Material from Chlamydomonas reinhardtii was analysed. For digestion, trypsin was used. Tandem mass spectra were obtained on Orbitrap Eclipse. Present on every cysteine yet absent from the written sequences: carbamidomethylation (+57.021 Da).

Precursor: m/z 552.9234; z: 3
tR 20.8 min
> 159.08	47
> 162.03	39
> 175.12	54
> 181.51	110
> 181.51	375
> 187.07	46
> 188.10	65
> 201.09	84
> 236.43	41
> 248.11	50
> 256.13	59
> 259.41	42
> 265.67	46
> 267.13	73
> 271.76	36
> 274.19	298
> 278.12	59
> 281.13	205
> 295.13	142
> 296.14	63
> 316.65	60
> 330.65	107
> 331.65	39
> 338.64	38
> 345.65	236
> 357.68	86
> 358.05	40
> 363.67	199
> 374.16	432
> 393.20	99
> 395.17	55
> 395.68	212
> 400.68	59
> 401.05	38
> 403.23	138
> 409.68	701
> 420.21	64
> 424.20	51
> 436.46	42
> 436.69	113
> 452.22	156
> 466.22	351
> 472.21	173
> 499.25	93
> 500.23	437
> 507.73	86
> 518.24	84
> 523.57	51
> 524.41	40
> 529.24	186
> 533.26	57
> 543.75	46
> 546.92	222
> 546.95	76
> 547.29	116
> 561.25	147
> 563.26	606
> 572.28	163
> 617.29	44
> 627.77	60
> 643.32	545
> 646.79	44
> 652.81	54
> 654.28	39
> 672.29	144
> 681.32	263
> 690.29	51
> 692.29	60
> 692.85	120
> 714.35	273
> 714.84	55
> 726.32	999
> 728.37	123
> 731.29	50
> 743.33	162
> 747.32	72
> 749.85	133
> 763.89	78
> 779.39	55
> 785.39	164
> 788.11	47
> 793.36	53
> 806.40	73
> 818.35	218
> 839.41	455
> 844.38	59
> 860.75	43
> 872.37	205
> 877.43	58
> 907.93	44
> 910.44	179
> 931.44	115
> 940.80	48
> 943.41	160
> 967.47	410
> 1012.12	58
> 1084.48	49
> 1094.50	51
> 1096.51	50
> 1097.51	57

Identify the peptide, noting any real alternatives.
ASHGAHEGALYCEVR (99%)

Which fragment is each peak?
175.12 -> y1, 274.19 -> y2, 403.23 -> y3, 563.26 -> y4, 726.32 -> y5, 363.67 -> y5²⁺, 839.41 -> y6, 420.21 -> y6²⁺, 910.44 -> y7, 967.47 -> y8, 1096.51 -> y9, 617.29 -> y10²⁺, 652.81 -> y11²⁺, 681.32 -> y12²⁺, 749.85 -> y13²⁺, 500.23 -> y13³⁺, 793.36 -> y14²⁺, 529.24 -> y14³⁺, 159.08 -> b2, 296.14 -> b3, 424.20 -> b5, 561.25 -> b6, 281.13 -> b6²⁺, 690.29 -> b7, 345.65 -> b7²⁺, 747.32 -> b8, 374.16 -> b8²⁺, 818.35 -> b9, 409.68 -> b9²⁺, 931.44 -> b10, 466.22 -> b10²⁺, 1094.50 -> b11, 627.77 -> b12²⁺, 692.29 -> b13²⁺, 278.12 -> b3-H2O, 400.68 -> b9-H2O²⁺, 533.26 -> a6, 546.92 -> p-H2O³⁺, 187.07 -> internal EG, 395.17 -> internal GAHE, 1097.51 -> y9 isotope